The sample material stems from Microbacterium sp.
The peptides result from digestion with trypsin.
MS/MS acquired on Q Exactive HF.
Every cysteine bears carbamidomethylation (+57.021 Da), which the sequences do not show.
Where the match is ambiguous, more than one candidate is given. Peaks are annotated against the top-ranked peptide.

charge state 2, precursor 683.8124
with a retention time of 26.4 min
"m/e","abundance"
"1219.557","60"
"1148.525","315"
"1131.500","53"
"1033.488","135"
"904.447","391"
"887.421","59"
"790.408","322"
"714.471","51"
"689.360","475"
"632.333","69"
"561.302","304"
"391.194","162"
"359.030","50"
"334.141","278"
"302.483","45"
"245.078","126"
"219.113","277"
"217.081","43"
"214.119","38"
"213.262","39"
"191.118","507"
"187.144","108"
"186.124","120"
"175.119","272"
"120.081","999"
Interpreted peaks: Imm-F = 120.081; a2+ = 191.118; y7+ = 689.360; y9+ = 904.447; y8+ = 790.408; y11+ = 1148.525; y5+ = 561.302; b3+ = 334.141; b2+ = 219.113; y1+ = 175.119; y3+ = 391.194; y10+ = 1033.488; int(DE) = 245.078; y6+ = 632.333; y12+ = 1219.557; y9-NH3+ = 887.421; y11-NH3+ = 1131.500; int(SE) = 217.081
First choice: FADENTGAGLSER
Posterior probability: 99%
Competing matches: none
Modified residues: none | Formula: C56H87N17O23 | Explained intensity: 91% | Bonds covered: 10 of 12 | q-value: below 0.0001 | Observed mass: 1365.610 Da | Residues the ladder does not order: G9-L10, S11-E12